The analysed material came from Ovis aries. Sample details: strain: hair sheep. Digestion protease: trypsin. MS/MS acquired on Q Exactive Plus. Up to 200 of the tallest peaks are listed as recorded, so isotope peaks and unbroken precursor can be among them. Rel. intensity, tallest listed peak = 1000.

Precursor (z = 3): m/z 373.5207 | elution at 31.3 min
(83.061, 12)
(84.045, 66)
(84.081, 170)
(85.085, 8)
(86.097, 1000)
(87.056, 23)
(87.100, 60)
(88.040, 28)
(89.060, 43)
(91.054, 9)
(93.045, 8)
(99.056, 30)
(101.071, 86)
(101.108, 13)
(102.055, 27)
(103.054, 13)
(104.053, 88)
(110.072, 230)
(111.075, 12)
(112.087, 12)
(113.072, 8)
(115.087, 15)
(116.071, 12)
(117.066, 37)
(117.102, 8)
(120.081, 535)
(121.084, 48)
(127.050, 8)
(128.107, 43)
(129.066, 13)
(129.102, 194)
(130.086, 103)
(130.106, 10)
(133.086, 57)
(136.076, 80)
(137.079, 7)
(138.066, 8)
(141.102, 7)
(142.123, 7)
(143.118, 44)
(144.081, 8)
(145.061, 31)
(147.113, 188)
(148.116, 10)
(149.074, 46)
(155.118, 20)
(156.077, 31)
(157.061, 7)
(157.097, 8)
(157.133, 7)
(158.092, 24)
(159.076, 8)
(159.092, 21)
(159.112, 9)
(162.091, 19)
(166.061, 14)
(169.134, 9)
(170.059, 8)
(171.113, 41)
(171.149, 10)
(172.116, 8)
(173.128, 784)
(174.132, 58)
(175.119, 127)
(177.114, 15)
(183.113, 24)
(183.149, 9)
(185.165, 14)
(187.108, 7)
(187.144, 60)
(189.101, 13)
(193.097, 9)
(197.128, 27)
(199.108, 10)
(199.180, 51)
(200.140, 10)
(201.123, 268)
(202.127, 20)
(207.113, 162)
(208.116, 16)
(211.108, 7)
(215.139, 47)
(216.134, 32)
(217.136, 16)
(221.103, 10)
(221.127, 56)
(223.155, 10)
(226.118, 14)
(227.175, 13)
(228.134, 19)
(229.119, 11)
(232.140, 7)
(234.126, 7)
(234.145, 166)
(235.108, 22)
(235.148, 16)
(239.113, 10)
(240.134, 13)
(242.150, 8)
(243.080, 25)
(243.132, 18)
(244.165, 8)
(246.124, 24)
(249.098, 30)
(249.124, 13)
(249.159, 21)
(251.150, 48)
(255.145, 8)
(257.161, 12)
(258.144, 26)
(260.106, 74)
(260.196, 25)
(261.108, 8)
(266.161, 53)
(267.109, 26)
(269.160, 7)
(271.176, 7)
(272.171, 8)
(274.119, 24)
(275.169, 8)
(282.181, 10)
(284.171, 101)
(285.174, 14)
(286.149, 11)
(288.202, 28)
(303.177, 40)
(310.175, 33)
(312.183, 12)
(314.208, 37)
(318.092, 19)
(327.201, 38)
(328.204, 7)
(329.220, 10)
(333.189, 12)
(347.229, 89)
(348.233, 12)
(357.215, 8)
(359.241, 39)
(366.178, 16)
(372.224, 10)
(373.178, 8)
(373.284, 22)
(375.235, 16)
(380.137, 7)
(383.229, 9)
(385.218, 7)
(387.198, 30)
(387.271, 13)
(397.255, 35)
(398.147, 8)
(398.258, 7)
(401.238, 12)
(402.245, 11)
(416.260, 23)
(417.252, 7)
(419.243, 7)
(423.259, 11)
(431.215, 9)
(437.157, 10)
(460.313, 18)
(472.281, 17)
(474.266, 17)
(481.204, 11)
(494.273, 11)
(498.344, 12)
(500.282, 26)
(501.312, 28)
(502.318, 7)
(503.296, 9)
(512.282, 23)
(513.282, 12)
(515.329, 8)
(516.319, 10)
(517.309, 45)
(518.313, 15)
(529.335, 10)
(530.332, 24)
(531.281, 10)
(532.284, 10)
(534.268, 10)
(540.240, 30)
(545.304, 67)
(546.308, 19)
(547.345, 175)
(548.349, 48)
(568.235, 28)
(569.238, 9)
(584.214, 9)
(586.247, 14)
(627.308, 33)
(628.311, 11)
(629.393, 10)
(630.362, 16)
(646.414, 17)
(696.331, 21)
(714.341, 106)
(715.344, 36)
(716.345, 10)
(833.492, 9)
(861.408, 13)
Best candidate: LGSFSDDLHK (almost certain)
Modifications: none; Formula: C49H75N13O17; Precursor error: -0.1 ppm; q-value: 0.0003; Measured neutral mass: 1117.540 Da; Stretches of unproven order: L1-G2
Interpreted peaks: 86.097 imm(L/I), 120.081 imm(F), 110.072 imm(H), 129.102 y1-H2O+, 147.113 y1+, 84.081 imm(K-NH3), 714.341 y6+, 130.086 y1-NH3+, 284.171 y2+, 87.100 imm(L/I) isotope, 266.161 y2-H2O+, 121.084 imm(F) isotope, 143.118 a2+, 171.113 b2+, 715.344 y6+ isotope, 397.255 y3+, 627.308 y5+, 387.198 b4-H2O+, 88.040 imm(D), 258.144 b3+, 512.282 y4+, 696.331 y6-H2O+, 318.092 internal-SDD, 366.178 internal-DLH, 285.174 y2+ isotope, 101.108 imm(K), 240.134 b3-H2O+, 861.408 y7+, 111.075 imm(H) isotope, 513.282 y4+ isotope, 494.273 y4-H2O+, 481.204 internal-DDLH, 628.311 y5+ isotope, 716.345 y6+ 2nd isotope, 130.106 y1-H2O+ isotope, 148.116 y1+ isotope, 85.085 imm(K-NH3) isotope, 172.116 b2+ isotope, 398.258 y3+ isotope